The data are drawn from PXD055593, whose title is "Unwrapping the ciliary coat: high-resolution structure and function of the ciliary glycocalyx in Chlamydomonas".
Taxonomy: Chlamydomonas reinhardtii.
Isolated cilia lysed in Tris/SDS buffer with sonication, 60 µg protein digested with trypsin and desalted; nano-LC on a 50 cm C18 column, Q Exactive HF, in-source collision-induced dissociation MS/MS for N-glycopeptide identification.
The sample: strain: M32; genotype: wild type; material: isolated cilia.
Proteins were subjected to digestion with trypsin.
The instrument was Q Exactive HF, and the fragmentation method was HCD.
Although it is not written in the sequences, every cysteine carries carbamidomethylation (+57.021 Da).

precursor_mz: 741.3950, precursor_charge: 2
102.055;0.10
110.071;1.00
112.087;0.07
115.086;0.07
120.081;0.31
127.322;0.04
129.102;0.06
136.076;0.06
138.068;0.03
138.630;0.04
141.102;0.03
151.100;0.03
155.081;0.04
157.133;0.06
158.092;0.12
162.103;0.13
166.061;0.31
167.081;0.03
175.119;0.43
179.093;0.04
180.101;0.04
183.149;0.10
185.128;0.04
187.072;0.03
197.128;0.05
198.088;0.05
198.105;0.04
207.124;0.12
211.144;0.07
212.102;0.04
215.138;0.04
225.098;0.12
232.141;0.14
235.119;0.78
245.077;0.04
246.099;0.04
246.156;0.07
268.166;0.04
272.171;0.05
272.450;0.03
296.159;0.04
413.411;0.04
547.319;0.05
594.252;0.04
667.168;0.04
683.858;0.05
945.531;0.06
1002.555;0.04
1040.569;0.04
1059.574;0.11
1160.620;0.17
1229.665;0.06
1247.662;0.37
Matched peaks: 110.07: imm. H; 112.09: imm. R-NH3; 155.08: int(GP); 158.09: y1-NH3; 175.12: y1; 197.13: int(TL-H2O); 207.12: a2; 212.10: int(GGP); 215.14: int(TL); 225.10: int(HS); 235.12: b2; 246.16: y2; 547.32: y5; 683.86: y14-H2O(2+); 945.53: y9; 1002.56: y10; 1059.57: y11; 1160.62: y12; 1229.67: y13-H2O; 1247.66: y13
Candidates, best first:
* PHSTGGPSTLSLTAR (firm)
PTMs: none; Molecular formula: C62H104N20O22; Theoretical neutral mass: 1480.7634 Da; Mass error: +8.1 ppm; Share of listed intensity explained: 62%; Observed mass: 1480.775 Da; Order taken from the database: P1-H2, P7-L10, S11-T13